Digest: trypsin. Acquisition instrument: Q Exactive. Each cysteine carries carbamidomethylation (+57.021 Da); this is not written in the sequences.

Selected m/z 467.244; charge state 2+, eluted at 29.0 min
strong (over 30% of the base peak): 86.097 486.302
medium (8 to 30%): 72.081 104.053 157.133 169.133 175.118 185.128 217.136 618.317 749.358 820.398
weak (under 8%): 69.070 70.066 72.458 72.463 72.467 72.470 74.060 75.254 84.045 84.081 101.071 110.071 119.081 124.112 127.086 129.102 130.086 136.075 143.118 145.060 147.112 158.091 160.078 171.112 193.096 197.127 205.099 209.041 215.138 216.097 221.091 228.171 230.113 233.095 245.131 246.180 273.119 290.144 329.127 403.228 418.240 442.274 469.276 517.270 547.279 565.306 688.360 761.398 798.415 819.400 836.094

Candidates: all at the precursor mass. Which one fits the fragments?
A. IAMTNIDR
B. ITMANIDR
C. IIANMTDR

Candidate A. Matching b and y ions: 8 for A, 6 for B and 3 for C.

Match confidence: confident, 99%
Fragment matches: 74.06 = Imm-T, 86.10 = Imm-L/I, 104.05 = Imm-M, 157.13 = a2, 158.09 = y1-NH3, 175.12 = y1, 185.13 = b2, 205.10 = int MT-CO, 216.10 = int TN, 233.10 = int MT, 273.12 = y2-NH3, 290.14 = y2, 403.23 = y3, 517.27 = y4, 618.32 = y5, 749.36 = y6, 820.40 = y7